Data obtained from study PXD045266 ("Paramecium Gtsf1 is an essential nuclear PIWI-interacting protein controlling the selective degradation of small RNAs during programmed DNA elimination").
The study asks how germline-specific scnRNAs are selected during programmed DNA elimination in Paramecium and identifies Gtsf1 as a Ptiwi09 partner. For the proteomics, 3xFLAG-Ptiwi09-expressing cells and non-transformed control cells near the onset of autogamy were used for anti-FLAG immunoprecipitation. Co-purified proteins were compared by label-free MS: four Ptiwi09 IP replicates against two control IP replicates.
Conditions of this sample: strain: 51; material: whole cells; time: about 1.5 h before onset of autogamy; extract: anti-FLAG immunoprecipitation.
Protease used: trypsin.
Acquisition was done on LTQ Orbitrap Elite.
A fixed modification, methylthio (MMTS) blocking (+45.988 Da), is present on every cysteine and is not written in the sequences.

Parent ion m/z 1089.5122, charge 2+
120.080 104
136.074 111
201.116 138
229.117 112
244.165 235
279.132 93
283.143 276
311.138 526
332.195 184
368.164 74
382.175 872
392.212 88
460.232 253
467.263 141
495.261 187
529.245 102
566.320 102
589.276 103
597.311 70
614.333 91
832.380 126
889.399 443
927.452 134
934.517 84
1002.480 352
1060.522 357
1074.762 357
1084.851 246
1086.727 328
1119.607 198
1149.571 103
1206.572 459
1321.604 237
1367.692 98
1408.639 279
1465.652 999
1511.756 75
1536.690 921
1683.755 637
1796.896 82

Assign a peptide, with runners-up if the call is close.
{"YFALFAGSDGFLGGWEGPMR": "99%"}

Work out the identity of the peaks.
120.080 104 imm F
136.074 111 imm Y
201.116 138 none
229.117 112 none
244.165 235 none
279.132 93 none
283.143 276 a2
311.138 526 b2
332.195 184 FAL internal
368.164 74 none
382.175 872 b3
392.212 88 none
460.232 253 y4
467.263 141 a4
495.261 187 b4
529.245 102 none
566.320 102 none
589.276 103 y5
597.311 70 none
614.333 91 none
832.380 126 y7
889.399 443 y8
927.452 134 none
934.517 84 none
1002.480 352 y9
1060.522 357 none
1074.762 357 none
1084.851 246 none
1086.727 328 none
1119.607 198 none
1149.571 103 none
1206.572 459 y11
1321.604 237 y12
1367.692 98 none
1408.639 279 y13
1465.652 999 y14
1511.756 75 none
1536.690 921 y15
1683.755 637 y16
1796.896 82 none

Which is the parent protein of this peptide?
Uncharacterized protein (POCTA_138.1.T0090058, A0A8S1SCR8, Paramecium octaurelia), residues 7030 to 7049.